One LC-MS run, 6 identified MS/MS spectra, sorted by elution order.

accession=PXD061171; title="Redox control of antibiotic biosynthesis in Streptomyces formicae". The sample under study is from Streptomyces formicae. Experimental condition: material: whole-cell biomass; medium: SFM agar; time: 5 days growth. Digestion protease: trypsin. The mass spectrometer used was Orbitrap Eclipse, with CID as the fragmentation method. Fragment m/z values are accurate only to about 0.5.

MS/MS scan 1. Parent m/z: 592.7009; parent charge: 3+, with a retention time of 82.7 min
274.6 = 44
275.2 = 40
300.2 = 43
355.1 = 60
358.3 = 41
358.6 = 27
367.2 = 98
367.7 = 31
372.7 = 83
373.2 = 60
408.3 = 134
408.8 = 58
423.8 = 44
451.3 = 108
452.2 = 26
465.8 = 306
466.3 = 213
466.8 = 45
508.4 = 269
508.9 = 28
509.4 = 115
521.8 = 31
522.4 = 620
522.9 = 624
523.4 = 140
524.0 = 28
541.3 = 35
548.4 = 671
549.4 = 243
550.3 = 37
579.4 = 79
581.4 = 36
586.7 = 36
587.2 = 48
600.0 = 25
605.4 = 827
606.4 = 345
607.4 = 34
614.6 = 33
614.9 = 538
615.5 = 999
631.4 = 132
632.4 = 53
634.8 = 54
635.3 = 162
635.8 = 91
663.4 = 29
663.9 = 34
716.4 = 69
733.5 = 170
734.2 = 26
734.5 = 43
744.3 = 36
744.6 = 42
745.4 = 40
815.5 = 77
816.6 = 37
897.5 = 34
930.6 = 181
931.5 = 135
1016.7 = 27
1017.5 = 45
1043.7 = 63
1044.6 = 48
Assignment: [+304.2071]-AVGVLADLQGPK[+304.2071] (99%)
Precursor error: +0.4 ppm
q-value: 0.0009
Ions assigned:
274.6 = 44 (?)
275.2 = 40 (?)
300.2 = 43 (?)
355.1 = 60 (?)
358.3 = 41 (?)
358.6 = 27 (?)
367.2 = 98 (y4^2)
367.7 = 31 (?)
372.7 = 83 (?)
373.2 = 60 (?)
408.3 = 134 (b6^2)
408.8 = 58 (?)
423.8 = 44 (y5^2)
451.3 = 108 (y1)
452.2 = 26 (y1 iso1)
465.8 = 306 (b7^2)
466.3 = 213 (?)
466.8 = 45 (?)
508.4 = 269 (?)
508.9 = 28 (?)
509.4 = 115 (?)
521.8 = 31 (?)
522.4 = 620 (b8^2)
522.9 = 624 (?)
523.4 = 140 (?)
524.0 = 28 (?)
541.3 = 35 (?)
548.4 = 671 (y2)
549.4 = 243 (y2 iso1)
550.3 = 37 (?)
579.4 = 79 (?)
581.4 = 36 (?)
586.7 = 36 (?)
587.2 = 48 (?)
600.0 = 25 (?)
605.4 = 827 (y3)
606.4 = 345 (y3 iso1)
607.4 = 34 (?)
614.6 = 33 (?)
614.9 = 538 (b10^2)
615.5 = 999 (?)
631.4 = 132 (b4)
632.4 = 53 (b4 iso1)
634.8 = 54 (?)
635.3 = 162 (?)
635.8 = 91 (?)
663.4 = 29 (b11^2)
663.9 = 34 (?)
716.4 = 69 (?)
733.5 = 170 (y4)
734.2 = 26 (?)
734.5 = 43 (?)
744.3 = 36 (?)
744.6 = 42 (b5)
745.4 = 40 (?)
815.5 = 77 (b6)
816.6 = 37 (b6 iso1)
897.5 = 34 (?)
930.6 = 181 (b7)
931.5 = 135 (b7 iso1)
1016.7 = 27 (?)
1017.5 = 45 (?)
1043.7 = 63 (b8)
1044.6 = 48 (b8 iso1)

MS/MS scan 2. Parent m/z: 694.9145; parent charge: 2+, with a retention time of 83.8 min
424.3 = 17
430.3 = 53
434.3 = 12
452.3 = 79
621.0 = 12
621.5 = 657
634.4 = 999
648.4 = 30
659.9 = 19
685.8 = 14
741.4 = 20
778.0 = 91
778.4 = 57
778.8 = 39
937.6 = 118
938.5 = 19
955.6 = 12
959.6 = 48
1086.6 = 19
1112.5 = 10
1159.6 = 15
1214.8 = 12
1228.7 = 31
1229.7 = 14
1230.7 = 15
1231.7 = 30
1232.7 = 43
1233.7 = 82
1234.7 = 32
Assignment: [+304.2071]-FPVPVDAALR (90%)
Precursor error: -0.3 ppm
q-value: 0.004
Ions assigned:
424.3 = 17 (a1)
430.3 = 53 (y4)
434.3 = 12 (?)
452.3 = 79 (b1)
621.0 = 12 (?)
621.5 = 657 (?)
634.4 = 999 (?)
648.4 = 30 (b3)
659.9 = 19 (?)
685.8 = 14 (?)
741.4 = 20 (?)
778.0 = 91 (?)
778.4 = 57 (?)
778.8 = 39 (?)
937.6 = 118 (y9)
938.5 = 19 (y9 iso1)
955.6 = 12 (?)
959.6 = 48 (b6)
1086.6 = 19 (?)
1112.5 = 10 (?)
1159.6 = 15 (?)
1214.8 = 12 (?)
1228.7 = 31 (?)
1229.7 = 14 (?)
1230.7 = 15 (?)
1231.7 = 30 (?)
1232.7 = 43 (?)
1233.7 = 82 (?)
1234.7 = 32 (?)

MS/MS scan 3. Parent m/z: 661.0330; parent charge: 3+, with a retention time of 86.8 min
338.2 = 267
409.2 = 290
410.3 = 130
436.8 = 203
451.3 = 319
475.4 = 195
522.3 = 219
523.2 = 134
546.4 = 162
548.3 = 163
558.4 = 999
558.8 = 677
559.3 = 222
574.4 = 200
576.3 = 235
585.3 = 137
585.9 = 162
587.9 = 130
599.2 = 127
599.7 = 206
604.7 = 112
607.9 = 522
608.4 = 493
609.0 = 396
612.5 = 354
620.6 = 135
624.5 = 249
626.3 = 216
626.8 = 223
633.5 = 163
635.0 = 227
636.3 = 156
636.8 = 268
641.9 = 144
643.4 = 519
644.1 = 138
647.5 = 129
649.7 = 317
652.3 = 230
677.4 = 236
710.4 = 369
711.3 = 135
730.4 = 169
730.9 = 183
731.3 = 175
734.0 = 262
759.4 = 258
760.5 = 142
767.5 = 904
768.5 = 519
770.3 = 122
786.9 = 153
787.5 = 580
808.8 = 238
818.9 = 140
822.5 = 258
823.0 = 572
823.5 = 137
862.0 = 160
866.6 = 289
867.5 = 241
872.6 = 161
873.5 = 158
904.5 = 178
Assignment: [+304.2071]-AVVGQLNEVGGMLAYR (99%)
Precursor error: -0.8 ppm
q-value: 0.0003
Ions assigned:
338.2 = 267 (y2)
409.2 = 290 (y3)
410.3 = 130 (?)
436.8 = 203 (?)
451.3 = 319 (?)
475.4 = 195 (b2)
522.3 = 219 (y4)
523.2 = 134 (?)
546.4 = 162 (a3 or y10-H2O^2)
548.3 = 163 (?)
558.4 = 999 (b8^2)
558.8 = 677 (?)
559.3 = 222 (?)
574.4 = 200 (b3)
576.3 = 235 (?)
585.3 = 137 (?)
585.9 = 162 (?)
587.9 = 130 (?)
599.2 = 127 (?)
599.7 = 206 (?)
604.7 = 112 (?)
607.9 = 522 (b9^2)
608.4 = 493 (?)
609.0 = 396 (?)
612.5 = 354 (?)
620.6 = 135 (?)
624.5 = 249 (?)
626.3 = 216 (?)
626.8 = 223 (?)
633.5 = 163 (?)
635.0 = 227 (?)
636.3 = 156 (b10^2 or y5-NH3)
636.8 = 268 (?)
641.9 = 144 (?)
643.4 = 519 (?)
644.1 = 138 (?)
647.5 = 129 (?)
649.7 = 317 (?)
652.3 = 230 (?)
677.4 = 236 (?)
710.4 = 369 (y6)
711.3 = 135 (y6 iso1)
730.4 = 169 (b12^2)
730.9 = 183 (?)
731.3 = 175 (?)
734.0 = 262 (?)
759.4 = 258 (b5)
760.5 = 142 (b5 iso1)
767.5 = 904 (y7)
768.5 = 519 (y7 iso1)
770.3 = 122 (?)
786.9 = 153 (?)
787.5 = 580 (?)
808.8 = 238 (?)
818.9 = 140 (?)
822.5 = 258 (b14^2)
823.0 = 572 (?)
823.5 = 137 (?)
862.0 = 160 (?)
866.6 = 289 (?)
867.5 = 241 (?)
872.6 = 161 (b6)
873.5 = 158 (?)
904.5 = 178 (?)

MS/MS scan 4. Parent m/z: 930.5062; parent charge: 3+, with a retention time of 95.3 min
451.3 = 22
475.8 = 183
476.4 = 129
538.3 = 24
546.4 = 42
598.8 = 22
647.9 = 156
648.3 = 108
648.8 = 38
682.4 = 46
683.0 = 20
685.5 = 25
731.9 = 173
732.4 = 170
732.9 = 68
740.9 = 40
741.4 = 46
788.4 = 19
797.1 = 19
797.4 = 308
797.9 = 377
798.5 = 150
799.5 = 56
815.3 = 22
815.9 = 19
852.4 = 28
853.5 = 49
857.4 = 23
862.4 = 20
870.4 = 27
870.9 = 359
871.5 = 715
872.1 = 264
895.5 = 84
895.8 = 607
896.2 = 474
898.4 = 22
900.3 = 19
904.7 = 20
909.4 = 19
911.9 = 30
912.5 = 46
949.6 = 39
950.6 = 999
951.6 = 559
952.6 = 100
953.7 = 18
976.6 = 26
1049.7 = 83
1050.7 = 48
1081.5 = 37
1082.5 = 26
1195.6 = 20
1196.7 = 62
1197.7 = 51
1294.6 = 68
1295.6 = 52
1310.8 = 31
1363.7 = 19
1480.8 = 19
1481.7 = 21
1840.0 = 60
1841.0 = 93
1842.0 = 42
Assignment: [+304.2071]-EAM[+15.9949]EATGANVSVLFVPPAFSK[+304.2071] (99%)
Precursor error: +0.0 ppm
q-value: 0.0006
Ions assigned:
451.3 = 22 (y1)
475.8 = 183 (y6^2)
476.4 = 129 (?)
538.3 = 24 (y2)
546.4 = 42 (?)
598.8 = 22 (?)
647.9 = 156 (b10^2)
648.3 = 108 (?)
648.8 = 38 (?)
682.4 = 46 (b11-H2O^2)
683.0 = 20 (?)
685.5 = 25 (y3)
731.9 = 173 (b12-H2O^2)
732.4 = 170 (?)
732.9 = 68 (?)
740.9 = 40 (b12^2)
741.4 = 46 (?)
788.4 = 19 (?)
797.1 = 19 (?)
797.4 = 308 (b13^2)
797.9 = 377 (?)
798.5 = 150 (?)
799.5 = 56 (?)
815.3 = 22 (?)
815.9 = 19 (?)
852.4 = 28 (b5)
853.5 = 49 (y5)
857.4 = 23 (?)
862.4 = 20 (?)
870.4 = 27 (?)
870.9 = 359 (b14^2)
871.5 = 715 (?)
872.1 = 264 (?)
895.5 = 84 (?)
895.8 = 607 (?)
896.2 = 474 (?)
898.4 = 22 (?)
900.3 = 19 (?)
904.7 = 20 (?)
909.4 = 19 (?)
911.9 = 30 (?)
912.5 = 46 (?)
949.6 = 39 (?)
950.6 = 999 (y6)
951.6 = 559 (y6 iso1)
952.6 = 100 (?)
953.7 = 18 (?)
976.6 = 26 (?)
1049.7 = 83 (y7)
1050.7 = 48 (y7 iso1)
1081.5 = 37 (b8)
1082.5 = 26 (b8 iso1)
1195.6 = 20 (b9)
1196.7 = 62 (y8)
1197.7 = 51 (y8 iso1)
1294.6 = 68 (b10)
1295.6 = 52 (b10 iso1)
1310.8 = 31 (?)
1363.7 = 19 (b11-H2O)
1480.8 = 19 (b12)
1481.7 = 21 (b12 iso1)
1840.0 = 60 (b15)
1841.0 = 93 (?)
1842.0 = 42 (?)

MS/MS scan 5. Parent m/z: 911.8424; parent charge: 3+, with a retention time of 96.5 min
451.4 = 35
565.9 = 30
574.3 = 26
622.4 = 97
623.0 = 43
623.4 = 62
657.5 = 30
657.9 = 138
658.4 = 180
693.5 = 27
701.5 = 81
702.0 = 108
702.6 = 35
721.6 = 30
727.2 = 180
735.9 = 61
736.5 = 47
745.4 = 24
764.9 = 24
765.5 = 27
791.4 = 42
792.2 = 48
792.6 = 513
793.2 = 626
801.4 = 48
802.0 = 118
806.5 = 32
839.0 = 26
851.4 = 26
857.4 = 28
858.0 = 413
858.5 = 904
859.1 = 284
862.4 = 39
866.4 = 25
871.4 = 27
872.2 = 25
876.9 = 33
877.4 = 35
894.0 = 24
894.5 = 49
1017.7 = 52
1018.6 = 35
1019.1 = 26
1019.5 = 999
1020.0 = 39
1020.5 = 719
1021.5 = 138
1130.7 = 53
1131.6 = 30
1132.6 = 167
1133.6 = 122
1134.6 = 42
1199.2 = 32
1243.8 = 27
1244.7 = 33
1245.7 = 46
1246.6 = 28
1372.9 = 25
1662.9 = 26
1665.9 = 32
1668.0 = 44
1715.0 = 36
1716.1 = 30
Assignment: [+304.2071]-IVQGDTVILASSLIPGNENAVYR (90%)
Precursor error: +0.7 ppm
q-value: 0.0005
Ions assigned:
451.4 = 35 (?)
565.9 = 30 (?)
574.3 = 26 (?)
622.4 = 97 (y5)
623.0 = 43 (?)
623.4 = 62 (?)
657.5 = 30 (?)
657.9 = 138 (y12-H2O^2 or b10^2)
658.4 = 180 (?)
693.5 = 27 (?)
701.5 = 81 (b11^2 or y13-H2O^2)
702.0 = 108 (?)
702.6 = 35 (?)
721.6 = 30 (?)
727.2 = 180 (?)
735.9 = 61 (b12-H2O^2)
736.5 = 47 (?)
745.4 = 24 (?)
764.9 = 24 (?)
765.5 = 27 (?)
791.4 = 42 (?)
792.2 = 48 (?)
792.6 = 513 (b13-H2O^2)
793.2 = 626 (?)
801.4 = 48 (b13^2)
802.0 = 118 (?)
806.5 = 32 (?)
839.0 = 26 (?)
851.4 = 26 (?)
857.4 = 28 (?)
858.0 = 413 (b14^2)
858.5 = 904 (?)
859.1 = 284 (?)
862.4 = 39 (?)
866.4 = 25 (?)
871.4 = 27 (?)
872.2 = 25 (?)
876.9 = 33 (?)
877.4 = 35 (?)
894.0 = 24 (?)
894.5 = 49 (?)
1017.7 = 52 (b7)
1018.6 = 35 (b7 iso1)
1019.1 = 26 (?)
1019.5 = 999 (y9)
1020.0 = 39 (?)
1020.5 = 719 (?)
1021.5 = 138 (?)
1130.7 = 53 (b8)
1131.6 = 30 (b8 iso1)
1132.6 = 167 (y10)
1133.6 = 122 (y10 iso1)
1134.6 = 42 (?)
1199.2 = 32 (?)
1243.8 = 27 (b9)
1244.7 = 33 (?)
1245.7 = 46 (y11)
1246.6 = 28 (y11 iso1)
1372.9 = 25 (?)
1662.9 = 26 (?)
1665.9 = 32 (?)
1668.0 = 44 (?)
1715.0 = 36 (b14)
1716.1 = 30 (b14 iso1)

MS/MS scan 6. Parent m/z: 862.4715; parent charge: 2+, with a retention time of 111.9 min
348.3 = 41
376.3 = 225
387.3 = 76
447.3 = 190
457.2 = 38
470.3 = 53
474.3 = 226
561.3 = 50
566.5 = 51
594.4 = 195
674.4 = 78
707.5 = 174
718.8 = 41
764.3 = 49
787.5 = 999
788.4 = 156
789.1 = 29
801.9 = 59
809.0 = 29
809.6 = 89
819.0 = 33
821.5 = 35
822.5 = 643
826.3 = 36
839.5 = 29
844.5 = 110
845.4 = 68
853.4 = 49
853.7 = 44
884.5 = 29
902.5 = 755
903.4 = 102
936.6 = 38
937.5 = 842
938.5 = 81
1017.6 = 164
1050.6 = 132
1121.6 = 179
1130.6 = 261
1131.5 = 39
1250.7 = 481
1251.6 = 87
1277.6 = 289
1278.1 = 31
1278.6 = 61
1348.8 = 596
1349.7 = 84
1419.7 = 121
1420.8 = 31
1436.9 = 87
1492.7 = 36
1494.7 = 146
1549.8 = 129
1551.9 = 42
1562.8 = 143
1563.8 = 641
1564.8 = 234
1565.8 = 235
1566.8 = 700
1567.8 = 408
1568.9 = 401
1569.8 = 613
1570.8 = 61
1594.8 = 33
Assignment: [+304.2071]-AAFLDDLAEWLR (99%)
Precursor error: +1.1 ppm
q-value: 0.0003
Ions assigned:
348.3 = 41 (a1)
376.3 = 225 (b1)
387.3 = 76 (?)
447.3 = 190 (b2)
457.2 = 38 (y3-NH3)
470.3 = 53 (?)
474.3 = 226 (y3)
561.3 = 50 (?)
566.5 = 51 (a3)
594.4 = 195 (b3)
674.4 = 78 (y5)
707.5 = 174 (b4)
718.8 = 41 (?)
764.3 = 49 (?)
787.5 = 999 (y6)
788.4 = 156 (y6 iso1)
789.1 = 29 (?)
801.9 = 59 (?)
809.0 = 29 (?)
809.6 = 89 (?)
819.0 = 33 (?)
821.5 = 35 (?)
822.5 = 643 (b5)
826.3 = 36 (?)
839.5 = 29 (?)
844.5 = 110 (?)
845.4 = 68 (?)
853.4 = 49 (?)
853.7 = 44 (parent-H2O^2)
884.5 = 29 (y7-H2O)
902.5 = 755 (y7)
903.4 = 102 (y7 iso1)
936.6 = 38 (?)
937.5 = 842 (b6)
938.5 = 81 (b6 iso1)
1017.6 = 164 (y8)
1050.6 = 132 (b7)
1121.6 = 179 (b8)
1130.6 = 261 (y9)
1131.5 = 39 (y9 iso1)
1250.7 = 481 (b9)
1251.6 = 87 (b9 iso1)
1277.6 = 289 (y10)
1278.1 = 31 (?)
1278.6 = 61 (?)
1348.8 = 596 (y11)
1349.7 = 84 (y11 iso1)
1419.7 = 121 (?)
1420.8 = 31 (?)
1436.9 = 87 (b10)
1492.7 = 36 (?)
1494.7 = 146 (?)
1549.8 = 129 (b11)
1551.9 = 42 (?)
1562.8 = 143 (?)
1563.8 = 641 (?)
1564.8 = 234 (?)
1565.8 = 235 (?)
1566.8 = 700 (?)
1567.8 = 408 (?)
1568.9 = 401 (?)
1569.8 = 613 (?)
1570.8 = 61 (?)
1594.8 = 33 (?)